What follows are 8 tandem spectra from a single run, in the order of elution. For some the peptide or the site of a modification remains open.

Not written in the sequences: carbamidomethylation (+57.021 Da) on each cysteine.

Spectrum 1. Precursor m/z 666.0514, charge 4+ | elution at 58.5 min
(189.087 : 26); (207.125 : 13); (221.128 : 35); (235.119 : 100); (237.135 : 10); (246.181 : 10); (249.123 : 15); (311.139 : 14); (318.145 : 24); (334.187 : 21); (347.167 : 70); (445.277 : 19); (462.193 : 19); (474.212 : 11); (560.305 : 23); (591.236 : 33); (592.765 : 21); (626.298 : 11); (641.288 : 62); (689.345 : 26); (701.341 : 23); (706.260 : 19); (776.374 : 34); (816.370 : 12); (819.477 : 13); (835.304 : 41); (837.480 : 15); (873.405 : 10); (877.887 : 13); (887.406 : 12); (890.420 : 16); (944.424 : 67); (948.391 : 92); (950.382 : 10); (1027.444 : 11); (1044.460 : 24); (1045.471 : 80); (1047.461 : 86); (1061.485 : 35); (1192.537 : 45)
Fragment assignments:
  347.17 y3
  462.19 y4
  591.24 y5
  706.26 y6
  835.30 y7
  948.39 y8
  1047.46 y9
  592.77 y10++
  641.29 y11++
  877.89 y15++
  189.09 b2
  318.15 b3-H2O
  207.13 int PH-CO
  221.13 int TF-CO
  235.12 int PH
  237.14 int HV
  249.12 int TF
  334.19 int PHV
  474.21 int AMRD
Putative peptide: STFTGADNIAMRDPHVIEDEN(+0.98)GDR, highly likely, 90%
Formula: C109H169N33O43S; Explained intensity: 58%; Bond coverage: 11 of 23; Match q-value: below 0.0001; Organism: Streptococcus mutans; Residues whose order the peaks leave open: S1-T2, F3-I9, A10-D13, G22-R24

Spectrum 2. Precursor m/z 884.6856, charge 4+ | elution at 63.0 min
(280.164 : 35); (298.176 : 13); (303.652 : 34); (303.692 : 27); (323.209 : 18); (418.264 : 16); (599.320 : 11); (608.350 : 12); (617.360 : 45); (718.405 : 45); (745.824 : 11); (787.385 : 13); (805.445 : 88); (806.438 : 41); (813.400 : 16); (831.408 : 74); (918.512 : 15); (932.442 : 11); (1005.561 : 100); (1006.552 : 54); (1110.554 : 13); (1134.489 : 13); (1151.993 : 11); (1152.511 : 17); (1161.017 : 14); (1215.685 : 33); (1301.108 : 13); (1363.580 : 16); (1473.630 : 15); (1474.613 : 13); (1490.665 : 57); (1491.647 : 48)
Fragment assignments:
  418.26 y4
  617.36 y6
  718.41 y7
  805.45 y8
  918.51 y9
  1005.56 y10
  1215.69 y12
  608.35 y12++
  932.44 b9
  1134.49 b11
  1490.67 b14
  745.82 b14++
  1161.02 b21++
  1473.63 b14-NH3
  1152.51 b21-NH3++
  1301.11 b24-NH3++
  280.16 int PIS-H2O
  298.18 int PIS
  323.21 int PPK
  599.32 int PPKFE
Putative peptide: KAQQSSSSQSN(+0.98)NNQPPKFEMTPISLSTAQTVAK, about even, 50%; KAQQSSSSQSNN(+0.98)NQPPKFEMTPISLSTAQTVAK, less likely, 10%; KAQQSSSSQSNNN(+0.98)QPPKFEMTPISLSTAQTVAK, less likely, 10%; KAQQSSSSQSNNNQ(+0.98)PPKFEMTPISLSTAQTVAK, less likely, 5%
The peaks do not settle the modification site.

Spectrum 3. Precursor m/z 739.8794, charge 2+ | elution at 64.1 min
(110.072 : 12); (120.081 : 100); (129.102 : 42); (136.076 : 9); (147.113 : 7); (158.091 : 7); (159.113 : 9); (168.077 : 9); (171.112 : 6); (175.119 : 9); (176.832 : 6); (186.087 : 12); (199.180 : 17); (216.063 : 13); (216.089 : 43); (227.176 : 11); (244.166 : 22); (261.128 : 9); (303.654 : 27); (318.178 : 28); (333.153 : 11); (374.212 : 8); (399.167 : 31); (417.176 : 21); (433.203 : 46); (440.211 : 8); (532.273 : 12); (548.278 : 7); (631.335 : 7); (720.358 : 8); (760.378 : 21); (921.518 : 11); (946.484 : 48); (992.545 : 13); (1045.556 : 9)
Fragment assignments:
  147.11 y1
  318.18 y3
  433.20 y4
  532.27 y5
  631.34 y6
  760.38 y7
  946.48 y9
  1045.56 y10
  186.09 b2
  333.15 b3
  129.10 y1-H2O
  168.08 b2-H2O
  417.18 b4-NH3
  158.09 a2
  120.08 imm. F
Putative peptide: QGFTVSVEVVN(+0.98)GNK, almost certain, 98%
Formula: C64H103N17O23; Explained intensity: 58%; Bond coverage: 10 of 13; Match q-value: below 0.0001; Organism: Streptococcus mutans; Residues whose order the peaks leave open: Q1-G2, S6-V7, G12-N13

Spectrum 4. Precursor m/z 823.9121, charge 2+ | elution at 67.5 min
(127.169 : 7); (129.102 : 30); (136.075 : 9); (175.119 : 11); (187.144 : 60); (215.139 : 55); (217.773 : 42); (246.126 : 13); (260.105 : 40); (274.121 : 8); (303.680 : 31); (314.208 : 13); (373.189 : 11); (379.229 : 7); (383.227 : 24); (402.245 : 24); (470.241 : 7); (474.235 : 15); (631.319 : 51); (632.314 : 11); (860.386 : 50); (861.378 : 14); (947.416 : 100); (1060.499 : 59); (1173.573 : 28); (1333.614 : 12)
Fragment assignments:
  175.12 y1
  402.25 y3
  631.32 y5
  860.39 y8
  947.42 y9
  1060.50 y10
  1333.61 y12
  215.14 b2
  314.21 b3
  474.24 b4
  187.14 a2
  246.13 int CI-CO
  260.11 int VC
  274.12 int CI
  373.19 int IVC
Putative peptide: TIVCIISGGN(+0.98)NDINR, highly likely, 90%; TIVCIISGGNN(+0.98)DINR, less likely, 5%
The peaks do not settle the modification site.
Formula: C67H115N21O25S; Explained intensity: 71%; Bond coverage: 9 of 14; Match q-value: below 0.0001; Organism: Streptococcus mutans; Residues whose order the peaks leave open: T1-I2, G8-N10, N11-D12, I13-N14

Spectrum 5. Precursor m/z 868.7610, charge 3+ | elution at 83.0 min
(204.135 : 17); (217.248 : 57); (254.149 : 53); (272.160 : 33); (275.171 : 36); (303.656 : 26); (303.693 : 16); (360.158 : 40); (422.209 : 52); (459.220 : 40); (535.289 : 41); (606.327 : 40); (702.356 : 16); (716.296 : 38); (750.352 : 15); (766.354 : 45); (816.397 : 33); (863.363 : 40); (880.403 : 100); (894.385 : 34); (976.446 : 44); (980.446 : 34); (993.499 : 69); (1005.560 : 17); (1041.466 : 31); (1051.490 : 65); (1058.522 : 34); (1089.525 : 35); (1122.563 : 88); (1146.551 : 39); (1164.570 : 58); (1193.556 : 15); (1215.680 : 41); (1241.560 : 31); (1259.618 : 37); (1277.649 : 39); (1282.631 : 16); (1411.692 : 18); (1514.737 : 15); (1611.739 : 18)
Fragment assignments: nothing assigned
Putative peptide: no confident match

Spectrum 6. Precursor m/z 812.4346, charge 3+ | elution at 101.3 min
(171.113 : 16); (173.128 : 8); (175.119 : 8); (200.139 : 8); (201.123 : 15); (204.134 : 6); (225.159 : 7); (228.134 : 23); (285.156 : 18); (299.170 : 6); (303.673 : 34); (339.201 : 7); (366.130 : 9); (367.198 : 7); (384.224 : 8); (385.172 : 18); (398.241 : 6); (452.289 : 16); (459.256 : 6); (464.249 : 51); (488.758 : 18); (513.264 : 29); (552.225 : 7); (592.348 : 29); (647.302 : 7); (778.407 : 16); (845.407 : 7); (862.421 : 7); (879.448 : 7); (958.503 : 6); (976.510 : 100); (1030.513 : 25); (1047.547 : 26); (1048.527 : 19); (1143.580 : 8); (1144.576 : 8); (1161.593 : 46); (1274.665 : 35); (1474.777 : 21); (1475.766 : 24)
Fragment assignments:
  204.13 y2
  367.20 y3
  464.25 y4
  592.35 y5
  778.41 y7
  879.45 y8
  976.51 y9
  488.76 y9++
  1047.55 y10
  1274.67 y12
  1474.78 y14
  384.22 b4
  862.42 b8
  1048.53 b10
  1161.59 b11
  958.50 y9-H2O
  1143.58 y11-H2O
  845.41 b8-NH3
  1030.51 b10-H2O
  1144.58 b11-NH3
  171.11 int GL
  173.13 int LS-CO
  200.14 int LN-CO
  201.12 int LS
  228.13 int LN
  285.16 int GLN
  299.17 int INA
  366.13 int SDY
  385.17 int PTAD
  398.24 int GLNL
  513.26 int PTADK
Putative peptide: VGLNLSDYVSIINAPTADKPYGK, almost certain, 99%
Formula: C110H175N27O35; Explained intensity: 84%; Bond coverage: 13 of 22; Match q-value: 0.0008; Organism: Streptococcus mutans; Cleavage: one end was not made by the enzyme; Residues whose order the peaks leave open: V1-N4, L5-Y8, I12-N13, A17-D18, G22-K23

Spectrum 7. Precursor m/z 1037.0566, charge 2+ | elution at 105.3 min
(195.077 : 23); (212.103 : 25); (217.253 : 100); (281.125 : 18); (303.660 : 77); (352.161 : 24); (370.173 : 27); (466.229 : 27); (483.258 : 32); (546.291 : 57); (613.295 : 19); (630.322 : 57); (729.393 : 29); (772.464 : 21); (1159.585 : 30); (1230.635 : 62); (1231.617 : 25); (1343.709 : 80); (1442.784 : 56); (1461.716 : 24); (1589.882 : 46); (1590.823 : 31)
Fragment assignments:
  546.29 y5
  772.46 y7
  1159.59 y11
  1230.64 y12
  1343.71 y13
  1442.78 y14
  1589.88 y15
  212.10 b2
  370.17 b4
  483.26 b5
  630.32 b6
  729.39 b7
  195.08 b2-NH3
  281.13 b3-H2O
  352.16 b4-H2O
  466.23 b5-NH3
  613.30 b6-NH3
Putative peptide: NPSALFVIANSGELLSQSPK picked at isotope +1, highly likely, 90%
Formula: C92H150N24O30; Explained intensity: 71%; Bond coverage: 9 of 19; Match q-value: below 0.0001; Organism: Streptococcus mutans; Residues whose order the peaks leave open: N1-P2, S3-A4, N10-E13, S16-K20

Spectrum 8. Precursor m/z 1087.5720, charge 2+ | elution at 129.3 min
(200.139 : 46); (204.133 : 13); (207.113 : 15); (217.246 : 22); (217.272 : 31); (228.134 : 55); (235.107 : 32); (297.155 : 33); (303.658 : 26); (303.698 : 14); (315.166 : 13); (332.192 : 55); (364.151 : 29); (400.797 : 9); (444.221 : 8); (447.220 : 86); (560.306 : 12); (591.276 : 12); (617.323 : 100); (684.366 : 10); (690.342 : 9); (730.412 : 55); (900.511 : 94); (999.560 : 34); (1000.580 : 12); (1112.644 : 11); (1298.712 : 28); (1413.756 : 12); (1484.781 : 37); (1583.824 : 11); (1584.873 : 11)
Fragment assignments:
  204.13 y2
  332.19 y4
  447.22 y5
  560.31 y6
  617.32 y7
  730.41 y8
  900.51 y10
  1413.76 y15
  1484.78 y16
  228.13 b2
  315.17 b3
  591.28 b5
  690.34 b6
  297.16 b3-H2O
  444.22 b4-H2O
  200.14 a2
  207.11 int SF-CO
  235.11 int SF
  364.15 int SFE
Putative peptide: NISFEVADGELVGLIGLN(+0.98)GAGK, almost certain, 99%
Formula: C96H156N24O33; Explained intensity: 77%; Bond coverage: 12 of 21; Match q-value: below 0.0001; Organism: Streptococcus mutans; Residues whose order the peaks leave open: N1-I2, F4-E5, D8-V12, G13-L14, G19-A20, G21-K22

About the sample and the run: Taxonomy: Streptococcus mutans serotype C. Sample details: material: cytoplasmic membrane; medium: Terleckyj defined medium; genotype: wild type. Digestion: trypsin. Acquisition was done on Q Exactive HF.